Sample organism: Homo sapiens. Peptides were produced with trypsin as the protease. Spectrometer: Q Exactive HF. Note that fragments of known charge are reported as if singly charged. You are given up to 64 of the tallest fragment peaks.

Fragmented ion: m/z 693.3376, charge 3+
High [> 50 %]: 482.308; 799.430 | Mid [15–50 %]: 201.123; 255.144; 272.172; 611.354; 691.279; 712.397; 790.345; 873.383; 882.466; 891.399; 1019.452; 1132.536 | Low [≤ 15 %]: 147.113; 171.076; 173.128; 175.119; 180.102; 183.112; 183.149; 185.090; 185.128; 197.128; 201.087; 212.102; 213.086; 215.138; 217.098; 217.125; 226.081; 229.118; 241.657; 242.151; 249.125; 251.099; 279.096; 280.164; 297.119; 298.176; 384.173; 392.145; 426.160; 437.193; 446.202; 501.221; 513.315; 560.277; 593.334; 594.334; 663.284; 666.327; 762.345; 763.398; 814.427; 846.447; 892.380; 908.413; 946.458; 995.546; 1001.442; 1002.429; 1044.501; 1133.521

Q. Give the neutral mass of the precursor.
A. 2076.991 Da, calculated as (m/z − 1.00728) × 3.

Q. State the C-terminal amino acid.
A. R (arginine).

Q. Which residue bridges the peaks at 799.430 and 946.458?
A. It works out to 147.028, which fits methionine (M) with oxidation (residue mass 147.035).

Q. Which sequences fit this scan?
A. (pyro)-QNAEQHVTQLM(ox)STEPLPR
Confidence in the match: confident
Next best: none close

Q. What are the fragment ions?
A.
173.128 → internal VT-CO
175.119 → y1
183.112 → internal VT-H2O
201.087 → internal AE
201.123 → internal VT
226.081 → b2
241.657 → y4^2
242.151 → internal QL
255.144 → y2-NH3
272.172 → y2
297.119 → b3
426.160 → b4
437.193 → b8-H2O^2
446.202 → b8^2
482.308 → y4
501.221 → b9-H2O^2
593.334 → y5-H2O
611.354 → y5
663.284 → a6
691.279 → b6
712.397 → y6
790.345 → b7
799.430 → y7
873.383 → b8-H2O
882.466 → y8-CH4SO
891.399 → b8
946.458 → y8
995.546 → y9-CH4SO
1001.442 → b9-H2O
1002.429 → b9-NH3
1019.452 → b9
1132.536 → b10

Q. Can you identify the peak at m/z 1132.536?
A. The signal at m/z 1132.536 is annotated b10: the first 10 residues (QNAEQHVTQL), charge 1+.

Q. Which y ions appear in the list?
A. y1, y2, y4, y5, y6, y7 and y8.